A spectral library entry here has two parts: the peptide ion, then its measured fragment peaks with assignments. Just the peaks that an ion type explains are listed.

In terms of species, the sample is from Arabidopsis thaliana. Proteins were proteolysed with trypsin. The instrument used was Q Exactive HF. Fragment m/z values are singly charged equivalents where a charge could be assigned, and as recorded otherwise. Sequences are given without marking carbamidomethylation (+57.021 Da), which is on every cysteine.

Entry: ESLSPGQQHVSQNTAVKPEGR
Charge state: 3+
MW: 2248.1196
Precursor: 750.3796
(189.088 | 1) <a2>
(199.071 | 3) <b2-H2O>
(201.123 | 2) <int SL>
(217.082 | 4) <b2>
(232.140 | 3) <y2>
(312.155 | 7) <b3-H2O>
(330.166 | 3) <b3>
(399.187 | 5) <b4-H2O>
(417.197 | 3) <b4>
(458.235 | 11) <y4>
(548.257 | 1) <int PGQQH>
(586.332 | 5) <y5>
(647.326 | 2) <int PGQQHV>
(685.398 | 3) <y6>
(756.438 | 4) <y7>
(857.486 | 1) <y8>
(971.524 | 2) <y9>
(1186.619 | 8) <y11>
(1285.689 | 3) <y12>
(1422.750 | 5) <y13>
(1532.787 | 3) <y14-H2O>
(1550.805 | 3) <y14>
(1735.881 | 8) <y16>
(1815.909 | 11) <y17-NH3>
(1832.934 | 100) <y17>
(1901.968 | 2) <y18-H2O>
(1919.965 | 32) <y18>
(2033.047 | 4) <y19>
(2120.085 | 2) <y20>
(2249.127 | 10) <p>
Posterior probability: 99%

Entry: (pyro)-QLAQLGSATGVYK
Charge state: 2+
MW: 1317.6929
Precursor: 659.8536
(101.071 | 14) <imm Q>
(129.102 | 13) <y1-H2O>
(130.086 | 5) <y1-NH3>
(136.076 | 9) <imm Y>
(143.117 | 3) <int LG-CO>
(147.113 | 14) <y1>
(171.112 | 7) <int LG>
(197.128 | 6) <a2>
(200.103 | 46) <int AQ>
(214.155 | 3) <int QL-CO>
(216.097 | 3) <int GSA>
(225.123 | 4) <b2>
(242.148 | 4) <int QL>
(268.165 | 15) <a3>
(292.164 | 2) <y2-H2O>
(296.161 | 31) <b3>
(310.174 | 31) <y2>
(313.186 | 32) <int LAQ>
(329.184 | 11) <int LGSA>
(396.224 | 8) <a4>
(409.246 | 2) <y3>
(424.217 | 49) <b4>
(466.266 | 9) <y4>
(537.302 | 15) <b5>
(567.308 | 10) <y5>
(594.322 | 6) <b6>
(638.356 | 10) <y6>
(725.383 | 14) <y7>
(764.401 | 26) <y8-H2O>
(782.404 | 100) <y8>
(877.484 | 29) <y9-H2O>
(895.488 | 45) <y9>
(1005.535 | 17) <y10-H2O>
(1006.513 | 7) <y10-NH3>
Posterior probability: 99%